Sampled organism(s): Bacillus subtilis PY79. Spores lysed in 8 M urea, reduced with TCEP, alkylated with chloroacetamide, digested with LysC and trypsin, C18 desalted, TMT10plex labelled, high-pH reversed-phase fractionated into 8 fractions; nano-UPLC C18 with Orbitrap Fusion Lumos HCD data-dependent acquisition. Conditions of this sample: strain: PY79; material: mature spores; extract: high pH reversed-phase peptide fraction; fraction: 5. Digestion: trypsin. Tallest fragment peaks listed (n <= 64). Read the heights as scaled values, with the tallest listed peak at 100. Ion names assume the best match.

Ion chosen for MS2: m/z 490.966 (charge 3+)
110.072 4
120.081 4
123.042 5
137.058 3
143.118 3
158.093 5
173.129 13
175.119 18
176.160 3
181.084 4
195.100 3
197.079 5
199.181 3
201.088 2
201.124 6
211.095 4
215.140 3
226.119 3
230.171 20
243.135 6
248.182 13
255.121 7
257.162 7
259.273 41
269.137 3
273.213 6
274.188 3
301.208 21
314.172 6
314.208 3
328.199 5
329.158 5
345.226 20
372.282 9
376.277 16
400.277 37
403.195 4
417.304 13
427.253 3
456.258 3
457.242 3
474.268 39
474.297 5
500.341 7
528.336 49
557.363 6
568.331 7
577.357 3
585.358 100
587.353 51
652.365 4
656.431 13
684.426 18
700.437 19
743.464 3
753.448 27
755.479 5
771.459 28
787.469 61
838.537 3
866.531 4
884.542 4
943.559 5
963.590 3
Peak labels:
y1 +R	175.119
y2 +V	274.188
y3 +A	345.226
y4 +E	474.268
y5 +I	587.353
y6 +L	700.437
y7 +S	787.469
y9 +GV	943.559
b1 +[TMT6plex]-A	301.208
b2 +V	400.277
b3 +Q	528.336
b4 +G	585.358
b5 +V	684.426
b6 +S	771.459
b7 +L	884.542
y1-NH3	158.093
y2-NH3	257.162
y3-NH3	328.199
y4-H2O	456.258
y4-NH3	457.242
b4-NH3	568.331
b6-H2O	753.448
b7-H2O	866.531
a1	273.213
a2	372.282
a3	500.341
a4	557.363
a5	656.431
a6	743.464
internal-SL-CO	173.129
internal-EA	201.088
internal-SL	201.124
internal-IE-CO	215.140
internal-IE	243.135
internal-IEA	314.172
internal-SLI	314.208
internal-LIEA	427.253
tag ion	230.171
Best match: [TMT6plex]-AVQGVSLIEAVR
P(correct): 99%
PTMs: a TMT 6/10/11-plex tag on the N-terminus
Molecular formula: C62[13C]4H116N17[15N]O19
Monoisotopic mass: 1469.8769 Da
Share of listed intensity explained: 79%
Protein match: Thiamine-phosphate synthase (thiE, P39594)
Position in protein: 151-162
Protein's organism: Bacillus subtilis
Measured neutral mass: 1469.876 Da
Residues the ladder does not order: none